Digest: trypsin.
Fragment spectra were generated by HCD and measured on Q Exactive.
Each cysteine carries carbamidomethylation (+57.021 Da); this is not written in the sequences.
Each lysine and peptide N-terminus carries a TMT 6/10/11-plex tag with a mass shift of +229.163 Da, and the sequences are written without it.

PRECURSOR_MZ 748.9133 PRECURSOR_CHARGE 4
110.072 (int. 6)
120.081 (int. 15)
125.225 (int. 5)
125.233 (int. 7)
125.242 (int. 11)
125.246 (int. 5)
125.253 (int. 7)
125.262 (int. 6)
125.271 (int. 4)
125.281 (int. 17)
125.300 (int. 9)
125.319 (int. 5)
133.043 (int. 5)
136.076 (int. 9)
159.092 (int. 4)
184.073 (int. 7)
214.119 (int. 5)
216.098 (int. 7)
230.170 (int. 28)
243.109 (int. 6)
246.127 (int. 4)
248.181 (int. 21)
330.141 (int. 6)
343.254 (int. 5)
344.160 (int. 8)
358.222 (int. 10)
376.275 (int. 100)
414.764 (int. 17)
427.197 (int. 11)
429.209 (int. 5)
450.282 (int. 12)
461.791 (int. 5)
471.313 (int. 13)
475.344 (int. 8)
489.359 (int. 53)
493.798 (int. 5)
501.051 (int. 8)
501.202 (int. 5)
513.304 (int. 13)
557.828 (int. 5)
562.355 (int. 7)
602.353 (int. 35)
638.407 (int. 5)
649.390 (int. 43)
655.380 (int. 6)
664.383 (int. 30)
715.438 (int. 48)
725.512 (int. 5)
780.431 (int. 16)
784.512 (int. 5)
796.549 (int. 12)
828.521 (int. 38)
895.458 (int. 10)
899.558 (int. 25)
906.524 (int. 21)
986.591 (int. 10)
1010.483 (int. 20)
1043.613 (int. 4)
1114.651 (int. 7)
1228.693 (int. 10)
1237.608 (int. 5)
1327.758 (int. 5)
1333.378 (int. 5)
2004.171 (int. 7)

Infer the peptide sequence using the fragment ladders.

The precursor appears at m/z 748.9133 with charge 4+; its neutral mass is 2991.624 Da.

y ladder (C-terminus first), start = water + proton (19.018):
y1 376.275: +357.257 = K(+229.16)
y2 489.359: +113.084 = L/I
y3 649.390: +160.031 = C(+57.02)
y4 780.431: +131.041 = M
y5 895.458: +115.027 = D
y6 1010.483: +115.025 = D
y? 1237.608: +227.125 = a mass that would fit A + R, or L/I + N, or Q + V
Going from the last y ion to the whole peptide (MH+): 1755.02 = an unresolved gap

Starting from a proton (1.007), the b series reads from the N-terminus:
b1 343.254: +342.247 = L/I with the terminal +229.16
b2 471.313: +128.059 = Q
b3 602.353: +131.040 = M
b4 715.438: +113.085 = L/I
b5 828.521: +113.083 = L/I
b6 899.558: +71.037 = A
b7 986.591: +87.033 = S
b8 1043.613: +57.022 = G
b9 1114.651: +71.038 = A
b10 1228.693: +114.042 = N
b11 1327.758: +99.065 = V

Across the two ladders, b 1327.758 to the complement of y 1237.608: 428.27 = an unresolved gap

So far the sequence reads LQMLLASGANV[gap 428.27][gap 227.125]DDMCLK, with masses in place of the unread parts. Any L could be I.

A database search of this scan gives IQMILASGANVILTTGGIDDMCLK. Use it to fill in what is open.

Gap 428.27 -> ILTT (428.263)
Gap 227.125 -> GGI (227.127)
Whole peptide: calculated 2991.621 Da, measured 2991.624.

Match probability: 0.99
Peaks accounted for:
133.043: immonium C(cam)
214.119: internal-NV
216.098: internal-ASG
230.170: cleaved tag
243.109: internal-GAN
330.141: internal-SGAN
343.254: b1
376.275: y1
471.313: b2
489.359: y2
602.353: b3
649.390: y3
715.438: b4
780.431: y4
828.521: b5
895.458: y5
899.558: b6
986.591: b7
1010.483: y6
1043.613: b8
1114.651: b9
1228.693: b10
1237.608: y9
1327.758: b11